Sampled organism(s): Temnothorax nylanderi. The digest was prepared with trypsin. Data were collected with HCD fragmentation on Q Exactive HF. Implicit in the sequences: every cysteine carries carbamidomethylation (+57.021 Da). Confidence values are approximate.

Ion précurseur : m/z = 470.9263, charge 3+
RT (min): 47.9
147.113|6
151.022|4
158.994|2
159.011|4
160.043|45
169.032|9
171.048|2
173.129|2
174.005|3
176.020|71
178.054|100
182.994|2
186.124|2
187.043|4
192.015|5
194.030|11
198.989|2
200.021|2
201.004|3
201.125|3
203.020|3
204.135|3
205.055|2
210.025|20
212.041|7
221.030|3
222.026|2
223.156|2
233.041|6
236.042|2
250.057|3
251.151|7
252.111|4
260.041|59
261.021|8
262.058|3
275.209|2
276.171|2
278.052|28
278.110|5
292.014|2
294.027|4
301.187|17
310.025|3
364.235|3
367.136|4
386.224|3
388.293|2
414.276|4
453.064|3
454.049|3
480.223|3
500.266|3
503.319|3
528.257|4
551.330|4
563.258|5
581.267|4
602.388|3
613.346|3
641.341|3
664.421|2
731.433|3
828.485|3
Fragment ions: 147.11 [y1] | 252.11 [b2] | 275.21 [y2] | 367.14 [b3] | 388.29 [y3] | 480.22 [b4] | 503.32 [y4] | 563.26 [b5-18] | 581.27 [b5] | 602.39 [y5] | 731.43 [y6]
Candidate: NHDLTVEVDLKK
Confidence: high, 90%
Bond coverage: 10 of 11
Stretches of unproven order: N1-H2